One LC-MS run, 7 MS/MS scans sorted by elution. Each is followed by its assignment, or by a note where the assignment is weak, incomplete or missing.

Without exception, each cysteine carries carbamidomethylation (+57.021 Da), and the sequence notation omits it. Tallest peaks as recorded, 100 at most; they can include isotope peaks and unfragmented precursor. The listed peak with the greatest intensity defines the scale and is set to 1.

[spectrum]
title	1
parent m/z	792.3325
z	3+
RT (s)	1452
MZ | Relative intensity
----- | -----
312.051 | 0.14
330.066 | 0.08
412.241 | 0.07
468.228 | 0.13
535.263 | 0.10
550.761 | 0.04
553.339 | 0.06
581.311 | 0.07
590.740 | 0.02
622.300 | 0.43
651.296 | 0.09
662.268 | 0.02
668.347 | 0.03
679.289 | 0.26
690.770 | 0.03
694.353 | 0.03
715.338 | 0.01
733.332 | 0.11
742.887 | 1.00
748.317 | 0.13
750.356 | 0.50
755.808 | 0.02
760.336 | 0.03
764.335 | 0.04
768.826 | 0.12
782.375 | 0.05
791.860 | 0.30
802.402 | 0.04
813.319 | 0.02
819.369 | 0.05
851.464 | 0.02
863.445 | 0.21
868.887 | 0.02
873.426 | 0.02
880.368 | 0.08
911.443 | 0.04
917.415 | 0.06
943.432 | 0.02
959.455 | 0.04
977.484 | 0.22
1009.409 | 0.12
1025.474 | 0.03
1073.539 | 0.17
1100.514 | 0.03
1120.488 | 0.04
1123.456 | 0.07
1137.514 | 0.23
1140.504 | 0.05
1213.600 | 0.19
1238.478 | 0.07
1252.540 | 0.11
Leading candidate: RNS(ph)QISNENDCNLQSCSLR
Probability correct: 0.99
Intensity explained: 54%; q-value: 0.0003; Measured neutral mass: 2373.976 Da
Fragment assignments: y(4) (535.263) | y(5) (622.300) | y(6) (750.356) | y(7) (863.445) | y(8) (977.484) | y(9) (1137.514) | y(10) (1252.540) | y(12)++ (748.317) | b(5) (679.289) | b(7) (880.368) | b(8) (1009.409) | b(9) (1123.456) | b(10) (1238.478) | b(13)++ (813.319) | y(6)-NH3 (733.332) | y(9)-NH3 (1120.488) | b(4)-H3PO4 (468.228) | b(5)-H3PO4 (581.311) | b(5)-NH3 (662.268) | b(6)-H3PO4 (668.347) | b(9)-H3PO4 (1025.474) | b(10)-H3PO4 (1140.504) | b(13)-H3PO4++ (764.335) | a(5) (651.296)

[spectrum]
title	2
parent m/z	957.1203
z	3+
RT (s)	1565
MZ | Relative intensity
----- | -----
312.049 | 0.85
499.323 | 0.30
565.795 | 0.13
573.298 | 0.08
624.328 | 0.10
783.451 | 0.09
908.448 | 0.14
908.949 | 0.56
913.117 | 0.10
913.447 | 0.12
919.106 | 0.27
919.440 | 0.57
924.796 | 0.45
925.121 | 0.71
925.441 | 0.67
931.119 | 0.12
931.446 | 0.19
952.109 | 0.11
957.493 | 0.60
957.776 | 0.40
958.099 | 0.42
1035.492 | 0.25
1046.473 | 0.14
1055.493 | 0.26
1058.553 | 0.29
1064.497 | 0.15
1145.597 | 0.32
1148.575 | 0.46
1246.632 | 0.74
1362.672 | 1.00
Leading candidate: KVTGTEGSSSTLVDYTSTSSTGGS(ph)PVRK
Probability correct: 0.60
Not ruled out: KVTGTEGSSSTLVDYTSTSST(ph)GGSPVRK (confidence 0.10); KVTGTEGSSSTLVDYTSTSS(ph)TGGSPVRK (confidence 0.10)
These differ only in where the modification sits.
Measured neutral mass: 2868.339 Da
Fragment assignments (best match): y(10) (1055.493) | b(11) (1035.492) | b(12) (1148.575) | b(13)++ (624.328) | b(14) (1362.672) | y(8)-H3PO4 (783.451) | y(11)-H3PO4 (1058.553) | y(12)-H3PO4 (1145.597) | y(12)-H3PO4++ (573.298) | y(13)-H3PO4 (1246.632) | y(20)-H2O++ (1046.473)

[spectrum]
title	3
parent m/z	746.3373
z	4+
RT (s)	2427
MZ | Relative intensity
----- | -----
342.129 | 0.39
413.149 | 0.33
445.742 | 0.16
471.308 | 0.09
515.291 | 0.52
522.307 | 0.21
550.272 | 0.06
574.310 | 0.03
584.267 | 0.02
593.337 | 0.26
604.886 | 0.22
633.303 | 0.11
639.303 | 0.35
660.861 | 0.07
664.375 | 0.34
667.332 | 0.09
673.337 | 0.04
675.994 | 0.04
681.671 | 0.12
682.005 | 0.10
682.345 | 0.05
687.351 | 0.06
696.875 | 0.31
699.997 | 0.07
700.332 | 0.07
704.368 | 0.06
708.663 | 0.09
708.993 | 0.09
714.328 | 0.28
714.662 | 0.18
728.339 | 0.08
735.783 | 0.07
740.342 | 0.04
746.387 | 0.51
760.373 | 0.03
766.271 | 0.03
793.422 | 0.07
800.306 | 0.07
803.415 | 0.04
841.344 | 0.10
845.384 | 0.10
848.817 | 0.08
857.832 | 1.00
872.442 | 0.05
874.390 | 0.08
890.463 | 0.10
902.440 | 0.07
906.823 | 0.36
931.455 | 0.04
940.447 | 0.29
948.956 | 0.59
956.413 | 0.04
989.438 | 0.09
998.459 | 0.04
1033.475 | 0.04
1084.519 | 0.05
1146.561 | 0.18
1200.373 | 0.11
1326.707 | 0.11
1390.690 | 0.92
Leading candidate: KEKPELS(ph)EPS(ph)HLNGPSSDPEAAFLSR
Probability correct: 0.35
Not ruled out: KEKPELS(ph)EPSHLNGPS(ph)SDPEAAFLSR (confidence 0.10); KEKPELS(ph)EPSHLNGPSS(ph)DPEAAFLSR (confidence 0.10); KEKPELSEPS(ph)HLNGPS(ph)SDPEAAFLSR (confidence 0.10)
These differ only in where the modification sits.
Measured neutral mass: 2981.320 Da
Fragment assignments (best match): y(4) (522.307) | y(5) (593.337) | y(6) (664.375) | y(7) (793.422) | y(8) (890.463) | y(8)++ (445.742) | y(13)++ (667.332) | b(17)++ (989.438) | b(7)-H2O (874.390) | b(17)-H3PO4++ (940.447)

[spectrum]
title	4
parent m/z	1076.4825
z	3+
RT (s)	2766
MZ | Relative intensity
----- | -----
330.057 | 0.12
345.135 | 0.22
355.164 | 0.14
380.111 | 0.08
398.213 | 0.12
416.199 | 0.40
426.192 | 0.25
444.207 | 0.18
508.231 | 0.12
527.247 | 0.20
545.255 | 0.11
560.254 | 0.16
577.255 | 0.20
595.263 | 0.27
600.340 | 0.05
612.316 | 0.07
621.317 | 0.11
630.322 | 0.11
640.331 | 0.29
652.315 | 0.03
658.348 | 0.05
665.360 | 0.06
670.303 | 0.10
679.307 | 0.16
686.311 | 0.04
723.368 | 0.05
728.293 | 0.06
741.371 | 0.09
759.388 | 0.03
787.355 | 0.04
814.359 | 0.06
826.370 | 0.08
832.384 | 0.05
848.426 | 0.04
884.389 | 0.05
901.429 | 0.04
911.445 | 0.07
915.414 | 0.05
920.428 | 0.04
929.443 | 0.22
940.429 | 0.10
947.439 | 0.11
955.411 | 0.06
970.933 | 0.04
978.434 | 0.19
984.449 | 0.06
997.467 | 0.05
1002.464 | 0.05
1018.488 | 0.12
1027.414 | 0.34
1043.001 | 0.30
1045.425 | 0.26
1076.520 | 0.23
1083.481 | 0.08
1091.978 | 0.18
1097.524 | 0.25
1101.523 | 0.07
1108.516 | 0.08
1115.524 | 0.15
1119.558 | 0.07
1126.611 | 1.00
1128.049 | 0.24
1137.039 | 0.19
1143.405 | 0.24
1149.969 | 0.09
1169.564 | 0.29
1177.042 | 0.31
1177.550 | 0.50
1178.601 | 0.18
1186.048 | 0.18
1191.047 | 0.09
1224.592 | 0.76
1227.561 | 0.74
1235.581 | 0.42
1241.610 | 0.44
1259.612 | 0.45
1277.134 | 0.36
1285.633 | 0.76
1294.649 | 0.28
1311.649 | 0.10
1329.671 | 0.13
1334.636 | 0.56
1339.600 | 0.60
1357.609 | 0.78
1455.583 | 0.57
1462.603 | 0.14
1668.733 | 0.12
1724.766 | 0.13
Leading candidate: ATDGVTLTGINQTGDQSLPSKPSS(ph)VSS(ph)YEK
Probability correct: 0.25
Not ruled out: ATDGVTLTGINQTGDQSLPSKPS(ph)SVSS(ph)YEK (confidence 0.25); ATDGVTLTGINQTGDQSLPSKPS(ph)SVS(ph)SYEK (confidence 0.15); ATDGVTLTGINQTGDQSLPSKPSS(ph)VS(ph)SYEK (confidence 0.10)
These differ only in where the modification sits.
Measured neutral mass: 3226.426 Da
Fragment assignments (best match): y(9) (1143.405) | y(12) (1455.583) | y(12)++ (728.293) | y(20)++ (1149.969) | b(4) (345.135) | b(5) (444.207) | b(6) (545.255) | b(7) (658.348) | b(8) (759.388) | b(14) (1329.671) | y(4)-H3PO4 (508.231) | y(5)-H3PO4 (595.263) | y(9)-H3PO4 (1045.425) | y(12)-H3PO4 (1357.609) | y(12)-H3PO4++ (679.307) | y(22)-H3PO4++ (1186.048) | b(5)-H2O (426.192) | b(6)-H2O (527.247) | b(7)-H2O (640.331) | b(8)-H2O (741.371) | b(14)-H2O (1311.649) | b(24)-H3PO4++ (1169.564) | b(25)-NH3++ (1259.612)

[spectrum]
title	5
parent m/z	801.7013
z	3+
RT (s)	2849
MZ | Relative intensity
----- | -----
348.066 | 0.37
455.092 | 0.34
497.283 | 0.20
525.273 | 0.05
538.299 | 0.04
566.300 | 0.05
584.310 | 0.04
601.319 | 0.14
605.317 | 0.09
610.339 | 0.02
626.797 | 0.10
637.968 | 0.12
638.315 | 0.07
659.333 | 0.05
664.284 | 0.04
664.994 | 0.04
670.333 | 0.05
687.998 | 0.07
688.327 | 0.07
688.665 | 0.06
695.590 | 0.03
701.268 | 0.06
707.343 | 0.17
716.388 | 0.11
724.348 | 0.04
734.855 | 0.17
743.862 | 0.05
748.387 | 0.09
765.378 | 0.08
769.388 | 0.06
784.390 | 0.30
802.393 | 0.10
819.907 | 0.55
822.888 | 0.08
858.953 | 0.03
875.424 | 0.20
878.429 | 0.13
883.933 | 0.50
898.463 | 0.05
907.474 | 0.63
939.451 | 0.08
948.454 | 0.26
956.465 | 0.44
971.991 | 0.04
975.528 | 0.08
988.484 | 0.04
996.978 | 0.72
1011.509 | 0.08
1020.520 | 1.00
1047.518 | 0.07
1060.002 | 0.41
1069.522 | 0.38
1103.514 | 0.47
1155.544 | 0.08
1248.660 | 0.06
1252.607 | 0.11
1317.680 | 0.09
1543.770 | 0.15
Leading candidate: VSGS(ph)PEQAVEENLSSYSLDRR
Probability correct: 0.90
Intensity explained: 37%; Measured neutral mass: 2402.082 Da
Fragment assignments: y(11)++ (670.333) | y(12)++ (734.855) | y(13)++ (784.390) | y(14)++ (819.907) | y(15)++ (883.933) | y(16)++ (948.454) | y(17)++ (996.978) | y(15)-NH3++ (875.424) | y(16)-H2O++ (939.451) | y(19)-H3PO4++ (1060.002) | y(20)-H3PO4++ (1103.514)

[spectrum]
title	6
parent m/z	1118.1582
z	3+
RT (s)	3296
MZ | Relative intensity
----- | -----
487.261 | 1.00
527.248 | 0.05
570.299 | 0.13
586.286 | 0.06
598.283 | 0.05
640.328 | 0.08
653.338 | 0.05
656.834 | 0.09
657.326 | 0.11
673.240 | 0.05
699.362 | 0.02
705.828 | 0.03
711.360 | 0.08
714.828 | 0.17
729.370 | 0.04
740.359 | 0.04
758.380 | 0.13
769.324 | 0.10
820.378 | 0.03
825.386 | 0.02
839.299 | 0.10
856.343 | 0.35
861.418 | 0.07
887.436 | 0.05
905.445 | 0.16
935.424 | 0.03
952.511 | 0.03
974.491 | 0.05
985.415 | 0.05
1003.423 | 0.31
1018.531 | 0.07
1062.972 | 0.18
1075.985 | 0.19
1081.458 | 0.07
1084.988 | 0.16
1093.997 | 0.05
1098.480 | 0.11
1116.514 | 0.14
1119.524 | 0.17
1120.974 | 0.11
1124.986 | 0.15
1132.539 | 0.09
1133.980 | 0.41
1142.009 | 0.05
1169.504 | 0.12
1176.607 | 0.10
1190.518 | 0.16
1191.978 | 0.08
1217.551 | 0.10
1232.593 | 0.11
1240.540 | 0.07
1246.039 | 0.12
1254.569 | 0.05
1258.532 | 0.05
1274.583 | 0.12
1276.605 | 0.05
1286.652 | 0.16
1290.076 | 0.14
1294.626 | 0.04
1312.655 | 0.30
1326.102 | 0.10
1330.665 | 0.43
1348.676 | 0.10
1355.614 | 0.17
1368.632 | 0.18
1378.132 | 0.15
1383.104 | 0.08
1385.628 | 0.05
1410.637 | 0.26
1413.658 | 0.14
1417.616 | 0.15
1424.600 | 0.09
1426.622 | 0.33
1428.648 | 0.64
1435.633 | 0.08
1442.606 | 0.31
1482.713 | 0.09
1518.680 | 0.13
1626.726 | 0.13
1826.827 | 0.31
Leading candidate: TVAISDAAQLPHDYCTT(ph)PGGTLFSTT(ph)PGGTR
Probability correct: 0.65
Not ruled out: TVAISDAAQLPHDYCT(ph)TPGGTLFSTT(ph)PGGTR (confidence 0.15)
These differ only in where the modification sits.
Measured neutral mass: 3351.453 Da
Fragment assignments (best match): y(5) (487.261) | y(7) (769.324) | y(8) (856.343) | y(9) (1003.423) | y(10) (1116.514) | y(11) (1217.551) | y(12) (1274.583) | y(14) (1428.648) | y(14)++ (714.828) | y(21)++ (1191.978) | b(8) (729.370) | b(14) (1482.713) | y(6)-H3PO4 (570.299) | y(8)-H3PO4 (758.380) | y(9)-H3PO4 (905.445) | y(9)-H2O (985.415) | y(10)-H3PO4 (1018.531) | y(10)-H2O (1098.480) | y(12)-H3PO4 (1176.607) | y(14)-H3PO4 (1330.665) | y(14)-H2O (1410.637) | y(14)-H2O++ (705.828) | y(27)-H3PO4++ (1435.633) | b(7)-H2O (640.328) | b(8)-H2O (711.360) | b(10)-H2O (952.511) | b(17)-H3PO4 (1826.827) | b(23)-NH3++ (1240.540) | b(26)-H2O++ (1424.600) | internal-PHDYC (673.240)

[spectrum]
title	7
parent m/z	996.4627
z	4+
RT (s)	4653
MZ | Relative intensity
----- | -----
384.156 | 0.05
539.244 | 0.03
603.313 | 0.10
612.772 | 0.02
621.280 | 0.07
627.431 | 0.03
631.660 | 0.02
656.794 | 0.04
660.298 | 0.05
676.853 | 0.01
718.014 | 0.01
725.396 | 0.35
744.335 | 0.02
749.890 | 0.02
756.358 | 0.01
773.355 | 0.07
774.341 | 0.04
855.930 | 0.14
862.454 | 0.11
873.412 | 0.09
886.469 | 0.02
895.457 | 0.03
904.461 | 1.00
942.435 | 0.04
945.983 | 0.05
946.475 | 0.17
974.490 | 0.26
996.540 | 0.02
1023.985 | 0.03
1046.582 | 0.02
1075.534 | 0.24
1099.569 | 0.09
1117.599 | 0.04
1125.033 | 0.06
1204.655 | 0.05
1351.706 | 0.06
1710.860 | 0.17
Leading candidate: LLPNGDYLNVS(ph)PSDAVTTGT(ph)PPDFFSAALHPGGEPLR
Probability correct: 0.65
Not ruled out: LLPNGDYLNVSPS(ph)DAVTTGT(ph)PPDFFSAALHPGGEPLR (confidence 0.20)
These differ only in where the modification sits.
Measured neutral mass: 3981.822 Da
Fragment assignments (best match): y(7) (725.396) | y(8) (862.454) | y(10) (1046.582) | y(11) (1117.599) | y(12) (1204.655) | y(13) (1351.706) | y(14)++ (749.890) | y(16) (1710.860) | y(16)++ (855.930) | y(17)++ (904.461) | y(17)+++ (603.313) | b(8) (886.469) | b(10) (1099.569) | y(17)-H2O++ (895.457) | y(18)-H3PO4++ (945.983) | y(19)-H3PO4++ (974.490) | y(21)-H3PO4++ (1075.534) | b(7)-NH3 (756.358) | internal-PNGDYL (660.298)

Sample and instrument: Biological source: Homo sapiens. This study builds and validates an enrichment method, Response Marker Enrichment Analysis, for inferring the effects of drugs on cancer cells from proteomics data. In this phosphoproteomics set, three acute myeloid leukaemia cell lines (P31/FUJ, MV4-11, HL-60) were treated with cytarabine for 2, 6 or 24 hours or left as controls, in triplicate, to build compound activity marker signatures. Recorded for this sample: strain: P31/FUJ; material: acute myeloid leukaemia cell line cells; health: acute myeloid leukaemia; treatment: cytarabine; dose: 2 µM; time: 24 h; extract: phosphopeptide enrichment (TiO2). Protein cleavage by trypsin. Spectra were acquired on Q Exactive.